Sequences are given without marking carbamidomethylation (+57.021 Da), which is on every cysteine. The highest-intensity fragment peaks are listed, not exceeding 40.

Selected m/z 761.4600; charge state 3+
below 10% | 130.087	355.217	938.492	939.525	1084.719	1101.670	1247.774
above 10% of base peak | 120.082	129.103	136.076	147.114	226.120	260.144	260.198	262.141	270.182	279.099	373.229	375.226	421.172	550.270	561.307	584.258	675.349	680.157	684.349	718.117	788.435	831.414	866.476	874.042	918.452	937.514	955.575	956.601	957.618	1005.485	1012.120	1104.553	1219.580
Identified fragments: 147.114 -> y1 | 260.198 -> y2 | 1084.719 -> y10 | 1247.774 -> y11 | 874.042 -> y16(2+) | 955.575 -> y17(2+) | 1012.120 -> y18(2+) | 260.144 -> b2 | 373.229 -> b3 | 129.103 -> y1-18 | 130.087 -> y1-17 | 355.217 -> b3-18 | 136.076 -> Y immonium
Proposed sequence: MKLYSLSVLYKGEAKVVLLK
Reliability: high, 90%
Modifications: none | Theoretical neutral mass: 2281.3483 Da | Protein: Synaptobrevin homolog YKT6 (YKT6, O15498) | Protein positions: 1-20 | Organism: Homo sapiens | Measured neutral mass: 2281.358 Da | Residues the ladder does not order: M1-K2, S5-L9, K11-L18

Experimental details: Source species: Homo sapiens. enzyme=trypsin. Fragmented by HCD.